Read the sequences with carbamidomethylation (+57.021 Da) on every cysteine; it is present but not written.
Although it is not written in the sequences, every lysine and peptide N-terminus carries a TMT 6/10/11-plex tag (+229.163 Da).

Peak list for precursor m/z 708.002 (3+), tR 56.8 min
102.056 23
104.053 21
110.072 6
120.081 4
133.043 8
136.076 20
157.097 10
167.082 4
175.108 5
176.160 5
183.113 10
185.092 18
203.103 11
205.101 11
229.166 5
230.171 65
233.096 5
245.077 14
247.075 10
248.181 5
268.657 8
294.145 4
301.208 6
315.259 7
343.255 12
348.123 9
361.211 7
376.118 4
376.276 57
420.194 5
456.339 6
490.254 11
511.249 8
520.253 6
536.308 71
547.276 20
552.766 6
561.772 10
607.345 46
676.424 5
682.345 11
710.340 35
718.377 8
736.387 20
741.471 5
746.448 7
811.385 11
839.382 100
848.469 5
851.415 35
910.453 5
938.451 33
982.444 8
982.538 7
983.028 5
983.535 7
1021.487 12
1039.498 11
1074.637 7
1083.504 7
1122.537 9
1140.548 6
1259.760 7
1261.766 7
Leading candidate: MEGYEVTTMDEACK
Estimated probability: 0.99
Modifications: only the fixed ones | Monoisotopic mass: 2120.9834 Da | Share of listed intensity explained: 80% | Neutral mass: 2120.984 Da | Specificity: one end was not made by the enzyme | Order taken from the database: none
Peak labels: Imm-E (102.056); Imm-M (104.053); Imm-C(cam) (133.043); Imm-Y (136.076); int. TT-CO (175.108); int. TT-H2O (185.092); int. TT (203.103); int. TM-CO (205.101); cleaved tag (230.171); int. TM (233.096); int. DE (245.077); int. MD (247.075); y2(2+) (268.657); int. TMD (348.123); b1 (361.211); int. MDE (376.118); y1 (376.276); b2 (490.254); y2 (536.308); b3 (547.276); y3 (607.345); a4 (682.345); b4 (710.340); y4-H2O (718.377); y4 (736.387); a5 (811.385); b5 (839.382); y5 (851.415); a6 (910.453); b6 (938.451); b7-H2O (1021.487); b7 (1039.498); y7 (1083.504); b8-H2O (1122.537); b8 (1140.548)

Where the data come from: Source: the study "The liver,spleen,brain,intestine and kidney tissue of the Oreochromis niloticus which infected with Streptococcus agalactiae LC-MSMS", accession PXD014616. Species sampled: Oreochromis niloticus niloticus. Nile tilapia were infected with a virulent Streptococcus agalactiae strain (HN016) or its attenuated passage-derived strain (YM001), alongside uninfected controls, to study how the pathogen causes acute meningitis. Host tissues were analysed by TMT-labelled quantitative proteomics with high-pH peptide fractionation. Conditions of this sample: fraction: 5. The digestion used trypsin. Spectra were acquired by HCD fragmentation; the instrument was Q Exactive.